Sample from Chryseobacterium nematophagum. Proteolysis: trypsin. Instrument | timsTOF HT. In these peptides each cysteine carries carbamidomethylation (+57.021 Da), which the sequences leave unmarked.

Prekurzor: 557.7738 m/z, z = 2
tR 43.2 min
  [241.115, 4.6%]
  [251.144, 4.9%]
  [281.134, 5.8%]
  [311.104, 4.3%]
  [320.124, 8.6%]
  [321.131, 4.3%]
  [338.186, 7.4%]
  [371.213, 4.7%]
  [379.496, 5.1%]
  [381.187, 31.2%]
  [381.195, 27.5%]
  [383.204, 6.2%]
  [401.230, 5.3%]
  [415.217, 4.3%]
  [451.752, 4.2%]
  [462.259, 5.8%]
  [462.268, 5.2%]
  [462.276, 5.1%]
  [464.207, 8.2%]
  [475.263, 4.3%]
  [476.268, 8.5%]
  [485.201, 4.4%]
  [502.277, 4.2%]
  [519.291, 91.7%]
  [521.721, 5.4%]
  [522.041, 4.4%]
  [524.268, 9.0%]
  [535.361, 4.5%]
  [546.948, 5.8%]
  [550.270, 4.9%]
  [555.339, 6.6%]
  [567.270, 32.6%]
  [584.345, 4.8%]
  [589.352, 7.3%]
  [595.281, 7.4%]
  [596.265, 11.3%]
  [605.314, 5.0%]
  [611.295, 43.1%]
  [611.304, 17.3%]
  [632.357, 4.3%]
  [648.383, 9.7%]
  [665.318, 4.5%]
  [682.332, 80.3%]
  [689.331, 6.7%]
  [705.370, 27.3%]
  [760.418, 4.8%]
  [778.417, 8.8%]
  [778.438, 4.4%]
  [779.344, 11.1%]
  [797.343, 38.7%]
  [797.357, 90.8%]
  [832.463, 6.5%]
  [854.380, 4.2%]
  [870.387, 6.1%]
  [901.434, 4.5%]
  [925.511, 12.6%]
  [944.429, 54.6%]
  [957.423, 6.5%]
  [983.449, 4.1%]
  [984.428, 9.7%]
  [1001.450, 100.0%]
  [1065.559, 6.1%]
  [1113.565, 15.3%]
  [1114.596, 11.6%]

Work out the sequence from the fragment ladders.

The precursor's neutral mass is 1113.533 Da, given m/z 557.7738 and charge 2+.

y-ion ladder, read starting at the C-terminus, from H2O plus a proton (19.018):
y2 338.186: +319.168 = a gap (could be R + Y, in either order)
y3 524.268: +186.082 = W
y4 611.295: +87.027 = S
y5 682.332: +71.037 = A
y6 797.357: +115.025 = D
y7 944.429: +147.072 = F
y8 1001.450: +57.021 = G
End of the y ladder to MH+: 113.09 = L/I

Result: LGFDASW[319.168 Da], incomplete where a mass is shown. Read L as L or I.

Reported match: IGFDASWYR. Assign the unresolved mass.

319.168 Da is YR, whose residues add up to 319.164.
Whole peptide: calculated 1113.524 Da, measured 1113.533.

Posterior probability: 0.99
Fragment annotation: 320.124: int(GFD); 338.186: y2; 464.207: y7-NH3²⁺; 524.268: y3; 611.295: y4; 682.332: y5; 779.344: y6-H2O; 797.357: y6; 944.429: y7; 984.428: y8-NH3; 1001.450: y8